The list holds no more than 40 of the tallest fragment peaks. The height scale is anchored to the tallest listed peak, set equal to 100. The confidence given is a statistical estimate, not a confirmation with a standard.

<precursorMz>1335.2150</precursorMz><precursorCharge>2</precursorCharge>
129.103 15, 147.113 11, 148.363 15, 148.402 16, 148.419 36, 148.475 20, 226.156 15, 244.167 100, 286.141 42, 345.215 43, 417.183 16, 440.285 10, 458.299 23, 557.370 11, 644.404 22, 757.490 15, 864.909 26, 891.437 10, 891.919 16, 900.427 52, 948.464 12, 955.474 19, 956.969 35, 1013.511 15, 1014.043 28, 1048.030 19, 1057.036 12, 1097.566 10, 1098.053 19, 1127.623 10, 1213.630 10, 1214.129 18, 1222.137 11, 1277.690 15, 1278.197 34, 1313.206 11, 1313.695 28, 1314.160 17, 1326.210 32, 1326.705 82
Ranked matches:
* DVAMPEGVRPATNENFAILSVLTPK | 99%
PTMs: none; Chemical formula: C118H193N31O37S; Calculated monoisotopic mass: 2668.3894 Da; Mass error: +9.7 ppm; Intensity explained: 79%; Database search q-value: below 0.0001; Residues the ladder does not order: V2-A3, P5-R9, P10-F16
Explained peaks:
129.103 15 y1-H2O, 147.113 11 y1, 148.363 15 ?, 148.402 16 ?, 148.419 36 ?, 148.475 20 ?, 226.156 15 y2-H2O, 244.167 100 y2, 286.141 42 b3, 345.215 43 y3, 417.183 16 b4, 440.285 10 y4-H2O, 458.299 23 y4, 557.370 11 y5, 644.404 22 y6, 757.490 15 y7, 864.909 26 b16++, 891.437 10 ?, 891.919 16 b17-NH3++, 900.427 52 b17++, 948.464 12 b18-NH3++, 955.474 19 b9, 956.969 35 b18++, 1013.511 15 b19++, 1014.043 28 ?, 1048.030 19 b20-H2O++, 1057.036 12 b20++, 1097.566 10 b21-H2O++, 1098.053 19 b21-NH3++, 1127.623 10 ?, 1213.630 10 b23++, 1214.129 18 b23++ M+1, 1222.137 11 ?, 1277.690 15 y24++, 1278.197 34 y24++ M+1, 1313.206 11 ?, 1313.695 28 ?, 1314.160 17 ?, 1326.210 32 prec-H2O++, 1326.705 82 prec-NH3++

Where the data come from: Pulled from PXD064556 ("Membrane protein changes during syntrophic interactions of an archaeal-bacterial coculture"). Species in the dataset: Nitratidesulfovibrio vulgaris str. Hildenborough and Methanococcus maripaludis S2. Sample conditions: material: whole cells; medium: CCMA medium, anaerobic, 37 °C; time: stationary phase. Digested with trypsin. Note that the data were acquired on Orbitrap Exploris 480 with HCD fragmentation.